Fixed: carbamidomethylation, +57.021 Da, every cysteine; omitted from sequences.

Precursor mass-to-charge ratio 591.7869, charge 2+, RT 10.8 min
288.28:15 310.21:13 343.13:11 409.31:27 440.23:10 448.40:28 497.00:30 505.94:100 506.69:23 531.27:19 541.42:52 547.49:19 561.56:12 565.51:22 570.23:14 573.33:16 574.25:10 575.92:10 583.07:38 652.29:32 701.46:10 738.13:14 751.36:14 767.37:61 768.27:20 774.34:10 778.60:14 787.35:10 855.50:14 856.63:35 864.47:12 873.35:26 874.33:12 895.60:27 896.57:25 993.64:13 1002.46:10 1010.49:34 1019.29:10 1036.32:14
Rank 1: TADKDNEVYK
P(correct): 0.99
Chemical formula: C50H79N13O20; Error: +2.4 ppm; Intensity explained: 61%; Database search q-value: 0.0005; Source protein: D-methionine-binding lipoprotein MetQ (metQ, A0A136WEB0); Residues: 254-263; Observed mass: 1181.559 Da; Residues the ladder does not order: N6-E7
Interpreted peaks:
- b3, 288.28
- y2, 310.21
- y3, 409.31
- y7^2, 448.40
- y8^2, 505.94
- b5, 531.27
- y9^2, 541.42
- p-H2O^2, 583.07
- y5, 652.29
- y6, 767.37
- y6 M+1, 768.27
- b7, 774.34
- b8-H2O, 855.50
- b8, 873.35
- b8 M+1, 874.33
- y7, 895.60
- y8, 1010.49
- b9, 1036.32

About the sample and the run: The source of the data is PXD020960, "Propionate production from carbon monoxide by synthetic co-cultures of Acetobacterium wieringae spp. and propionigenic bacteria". The study covers Acetobacterium wieringae and Anaerotignum neopropionicum DSM 3847. Sample details: strain: Acetobacterium wieringae strain JM + Anaerotignum neopropionicum DSM 3847; material: cell pellet; treatment: carbon monoxide with 20 mM acetate; medium: basal medium with 1 mM formate, 0.1 g/L yeast extract, 20 mM acetate, CO/N2/CO2 (50:30:20) headspace; time: day 15; extract: SDS lysate, in-gel trypsin digest; fraction: gel slice 3. Protease: trypsin. MS/MS on LTQ Orbitrap, fragmentation by CID. Fragment tolerance: 0.5 m/z.